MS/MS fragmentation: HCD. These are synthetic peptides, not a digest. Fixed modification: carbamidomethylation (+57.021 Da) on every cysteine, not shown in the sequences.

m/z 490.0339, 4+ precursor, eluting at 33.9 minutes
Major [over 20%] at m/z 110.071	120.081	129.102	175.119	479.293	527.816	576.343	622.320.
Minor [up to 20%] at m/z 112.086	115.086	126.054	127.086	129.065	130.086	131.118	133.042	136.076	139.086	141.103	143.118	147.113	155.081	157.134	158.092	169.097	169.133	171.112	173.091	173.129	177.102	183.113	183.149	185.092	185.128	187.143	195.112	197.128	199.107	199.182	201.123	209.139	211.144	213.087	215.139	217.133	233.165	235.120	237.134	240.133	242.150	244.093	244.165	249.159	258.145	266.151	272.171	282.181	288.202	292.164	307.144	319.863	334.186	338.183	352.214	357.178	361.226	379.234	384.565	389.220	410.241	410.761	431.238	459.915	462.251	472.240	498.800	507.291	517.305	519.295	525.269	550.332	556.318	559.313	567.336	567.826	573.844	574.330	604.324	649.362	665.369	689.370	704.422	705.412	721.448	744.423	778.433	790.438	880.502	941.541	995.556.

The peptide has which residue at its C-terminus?
The residue is arginine (R).

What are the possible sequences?
ALPPALQDPPHVPPRVPR [99%]

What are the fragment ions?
{"H immonium": 110.071, "R-NH3 immonium": 112.086, "int(PA-CO)": 141.103, "a2": 157.134, "y1-NH3": 158.092, "int(PA)": 169.097, "int(VP-CO)": 169.133, "y1": 175.119, "int(LP-CO)": 183.149, "int(DP-CO)": 185.092, "b2": 185.128, "int(PP)": 195.112, "int(VP)": 197.128, "int(HV-CO)": 209.139, "int(LP)": 211.144, "int(DP)": 213.087, "int(PH)": 235.120, "int(HV)": 237.134, "int(LQ)": 242.150, "int(QD)": 244.093, "int(PPA)": 266.151, "y2": 272.171, "b3": 282.181, "y8³⁺": 319.863, "int(PHV)": 334.186, "y9³⁺": 352.214, "int(LQD)": 357.178, "y6²⁺": 361.226, "b4": 379.234, "y10³⁺": 384.565, "int(PALQ)": 410.241, "y7²⁺": 410.761, "int(PPHV)": 431.238, "y8²⁺": 479.293, "int(PPALQ)": 507.291, "int(PALQD)": 525.269, "y9²⁺": 527.816, "y15³⁺": 559.313, "y10-NH3²⁺": 567.826, "y10²⁺": 576.343, "int(PPALQD)": 622.320, "y12-NH3²⁺": 689.370, "y6-NH3": 704.422, "y6": 721.448}

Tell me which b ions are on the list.
b2, b3 and b4.

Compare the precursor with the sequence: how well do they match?
Error in ppm: +0.4 (calculated m/z 490.0337).

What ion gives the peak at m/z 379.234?
m/z 379.234: b4, the first 4 residues (ALPP), charge 1+.

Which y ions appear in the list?
y1, y2, y6, y7, y8, y9, y10 and y15.